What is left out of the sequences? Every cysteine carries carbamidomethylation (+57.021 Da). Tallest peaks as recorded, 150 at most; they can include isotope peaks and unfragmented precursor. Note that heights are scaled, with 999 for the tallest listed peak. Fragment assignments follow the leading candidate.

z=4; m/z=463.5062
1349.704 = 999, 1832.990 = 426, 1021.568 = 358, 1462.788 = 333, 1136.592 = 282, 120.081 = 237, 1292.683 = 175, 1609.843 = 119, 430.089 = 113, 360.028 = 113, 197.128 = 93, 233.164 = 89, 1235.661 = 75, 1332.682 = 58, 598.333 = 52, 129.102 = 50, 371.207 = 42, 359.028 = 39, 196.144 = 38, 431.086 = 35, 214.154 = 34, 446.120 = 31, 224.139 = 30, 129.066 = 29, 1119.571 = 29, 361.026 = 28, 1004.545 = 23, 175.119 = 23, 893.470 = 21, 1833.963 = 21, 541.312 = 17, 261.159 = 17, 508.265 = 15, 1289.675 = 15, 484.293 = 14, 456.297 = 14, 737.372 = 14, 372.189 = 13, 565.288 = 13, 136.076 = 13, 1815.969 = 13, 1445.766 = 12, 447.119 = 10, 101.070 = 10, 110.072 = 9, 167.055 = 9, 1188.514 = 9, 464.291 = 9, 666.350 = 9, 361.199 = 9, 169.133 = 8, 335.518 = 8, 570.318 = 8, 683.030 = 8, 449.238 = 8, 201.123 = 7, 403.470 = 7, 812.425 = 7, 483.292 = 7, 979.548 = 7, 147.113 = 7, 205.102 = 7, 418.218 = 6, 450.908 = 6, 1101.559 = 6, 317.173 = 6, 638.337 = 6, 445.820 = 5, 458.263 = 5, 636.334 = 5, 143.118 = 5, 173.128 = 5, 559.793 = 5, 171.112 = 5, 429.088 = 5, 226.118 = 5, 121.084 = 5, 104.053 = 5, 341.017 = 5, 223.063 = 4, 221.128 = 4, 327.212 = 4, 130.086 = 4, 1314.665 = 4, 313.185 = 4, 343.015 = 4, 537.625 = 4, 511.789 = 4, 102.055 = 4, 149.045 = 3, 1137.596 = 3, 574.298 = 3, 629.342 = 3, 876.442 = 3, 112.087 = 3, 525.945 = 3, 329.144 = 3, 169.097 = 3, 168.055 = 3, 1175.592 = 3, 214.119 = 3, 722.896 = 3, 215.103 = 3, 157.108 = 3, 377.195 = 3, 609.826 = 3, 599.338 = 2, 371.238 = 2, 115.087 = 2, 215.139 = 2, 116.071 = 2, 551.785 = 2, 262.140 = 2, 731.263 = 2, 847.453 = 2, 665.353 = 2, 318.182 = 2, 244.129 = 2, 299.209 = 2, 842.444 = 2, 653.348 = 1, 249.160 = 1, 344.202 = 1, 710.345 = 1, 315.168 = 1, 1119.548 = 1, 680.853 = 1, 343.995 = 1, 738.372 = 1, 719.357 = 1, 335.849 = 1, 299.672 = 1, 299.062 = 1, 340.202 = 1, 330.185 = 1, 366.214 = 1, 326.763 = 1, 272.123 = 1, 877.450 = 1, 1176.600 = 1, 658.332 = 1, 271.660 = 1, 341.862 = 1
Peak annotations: 101.070 is a1+, 112.087 is imm. R-NH3, 120.081 is imm. F, 121.084 is imm. F M+1, 143.118 is internal LG-CO, 157.108 is y1-H2O+, 171.112 is internal LG, 175.119 is y1+, 214.119 is internal GGV, 214.154 is a2+, 215.103 is internal VD, 224.139 is b2-H2O+, 233.164 is internal IF-CO, 244.129 is internal DK, 261.159 is internal IF, 272.123 is internal GVD, 318.182 is internal FLG, 329.144 is internal GGVD, 361.199 is y2+, 371.207 is b3-H2O+, 372.189 is b3-NH3+, 484.293 is b4-H2O+, 508.265 is y3+, 541.312 is b5-H2O+, 559.793 is y8-H2O++, 598.333 is b6-H2O+, 599.338 is b6-H2O+ M+1, 609.826 is y9-NH3++, 638.337 is y10-NH3++, 666.350 is y11-H2O++, 719.357 is y5-H2O+, 722.896 is y12-H2O++, 737.372 is y5+, 738.372 is y5+ M+1, 812.425 is b8-H2O+, 876.442 is y6-NH3+, 877.450 is y6-NH3+ M+1, 893.470 is y6+, 1004.545 is y7-NH3+, 1021.568 is y7+, 1119.571 is y8-NH3+, 1136.592 is y8+, 1137.596 is y8+ M+1, 1235.661 is y9+, 1292.683 is y10+, 1332.682 is y11-NH3+, 1349.704 is y11+, 1445.766 is y12-NH3+, 1462.788 is y12+, 1609.843 is y13+
Candidate: QIFLGGVDKRTQFWR
Reliability: 0.99
Monoisotopic mass: 1849.9951 Da; Error: +0.3 ppm; Bond coverage: 12 of 14; Taxon: Mus musculus; Precursor neutral mass: 1849.996 Da; Order not shown by the fragments: Q1-I2, T11-Q12

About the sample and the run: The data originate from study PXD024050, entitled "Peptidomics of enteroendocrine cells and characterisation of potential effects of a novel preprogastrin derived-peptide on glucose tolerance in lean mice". Derived from Mus musculus. Cleavage enzyme: trypsin. Acquired on Q Exactive.